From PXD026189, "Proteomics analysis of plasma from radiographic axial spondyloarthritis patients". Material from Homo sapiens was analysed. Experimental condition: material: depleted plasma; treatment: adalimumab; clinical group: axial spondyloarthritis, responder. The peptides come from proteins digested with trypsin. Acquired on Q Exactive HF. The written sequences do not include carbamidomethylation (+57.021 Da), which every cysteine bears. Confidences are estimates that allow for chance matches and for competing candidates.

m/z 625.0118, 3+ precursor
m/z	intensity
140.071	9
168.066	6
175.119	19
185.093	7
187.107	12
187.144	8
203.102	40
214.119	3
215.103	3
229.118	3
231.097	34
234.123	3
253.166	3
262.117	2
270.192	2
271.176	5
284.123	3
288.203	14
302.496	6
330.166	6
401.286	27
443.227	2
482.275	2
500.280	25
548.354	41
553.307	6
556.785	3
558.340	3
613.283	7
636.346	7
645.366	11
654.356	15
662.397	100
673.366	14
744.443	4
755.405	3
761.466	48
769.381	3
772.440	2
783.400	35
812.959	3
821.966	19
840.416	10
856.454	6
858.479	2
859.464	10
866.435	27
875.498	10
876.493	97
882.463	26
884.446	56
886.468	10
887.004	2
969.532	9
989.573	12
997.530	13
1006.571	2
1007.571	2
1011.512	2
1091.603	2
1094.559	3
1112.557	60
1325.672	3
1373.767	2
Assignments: 662.397 (y5); 876.493 (y7); 1112.557 (b10); 884.446 (b8); 761.466 (y6); 548.354 (y4); 203.102 (a2); 783.400 (b7); 231.097 (b2); 866.435 (b8-18); 401.286 (y3); 500.280 (b4); 821.966 (y14^2+); 175.119 (y1); 654.356 (b6); 288.203 (y2); 997.530 (b9); 989.573 (y8); 187.107 (internal N(deam)V-28); 645.366 (y5-17); 859.464 (y7-17); 969.532 (a9); 636.346 (b6-18); 613.283 (internal PGETLN(deam)); 330.166 (internal TLN(deam)); 856.454 (a8); 271.176 (y2-17); 744.443 (y6-17); 284.123 (internal PGE); 215.103 (internal N(deam)V); 214.119 (internal VN); 1325.672 (b12); 229.118 (internal LN(deam)); 812.959 (y14-18^2+); 234.123 (internal NF-28); 556.785 (b10^2+); 755.405 (a7); 482.275 (b4-18); 270.192 (y2-18); 262.117 (internal NF)
Rank 1: TELRPGETLN(deam)VNFLLR (confident)
Molecular formula: C83H137N23O26 | Calculated monoisotopic mass: 1872.0105 Da | Error: +1.6 ppm | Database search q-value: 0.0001 | From protein: Complement C3 (C3, P01024)